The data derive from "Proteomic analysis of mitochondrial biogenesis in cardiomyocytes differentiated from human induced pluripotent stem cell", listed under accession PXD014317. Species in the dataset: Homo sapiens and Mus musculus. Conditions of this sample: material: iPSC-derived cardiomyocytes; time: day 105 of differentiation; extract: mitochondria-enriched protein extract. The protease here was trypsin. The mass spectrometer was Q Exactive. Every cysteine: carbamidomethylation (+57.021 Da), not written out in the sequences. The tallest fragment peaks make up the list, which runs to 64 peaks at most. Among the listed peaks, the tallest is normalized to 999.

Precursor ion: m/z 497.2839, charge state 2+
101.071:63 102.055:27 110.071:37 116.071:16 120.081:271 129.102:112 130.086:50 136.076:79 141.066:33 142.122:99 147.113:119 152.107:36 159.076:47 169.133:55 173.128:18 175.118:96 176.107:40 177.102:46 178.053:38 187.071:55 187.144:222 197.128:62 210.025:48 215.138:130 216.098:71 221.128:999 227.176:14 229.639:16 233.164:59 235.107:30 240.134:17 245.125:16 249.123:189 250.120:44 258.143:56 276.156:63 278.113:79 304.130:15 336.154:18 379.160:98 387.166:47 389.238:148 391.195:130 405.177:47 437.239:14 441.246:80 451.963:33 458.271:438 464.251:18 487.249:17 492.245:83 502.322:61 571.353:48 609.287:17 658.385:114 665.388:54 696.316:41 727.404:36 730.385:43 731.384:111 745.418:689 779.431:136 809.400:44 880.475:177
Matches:
1. ITNYIIEK (low)
2. ITNYILEK (low)
Peaks accounted for, taking the likeliest candidate:
Imm-E: 102.055
y1-H2O+: 129.102
y1-NH3+: 130.086
Imm-Y: 136.076
y1+: 147.113
a2+: 187.144
b2-H2O+: 197.128
b2+: 215.138
y2-H2O+: 258.143
y2+: 276.156
internal TNY: 379.160
y3+: 389.238
internal NYI: 391.195
a4+: 464.251
b4+: 492.245
y4+: 502.322
y5+: 665.388
y6+: 779.431
y7+: 880.475
Further peaks fit a co-eluting peptide: TFSSIPVSR (2+), giving y1+ 175.118, b2+ 249.123, b3+ 336.154, y4+ 458.271, y5+ 571.353, y6+ 658.385, y7+ 745.418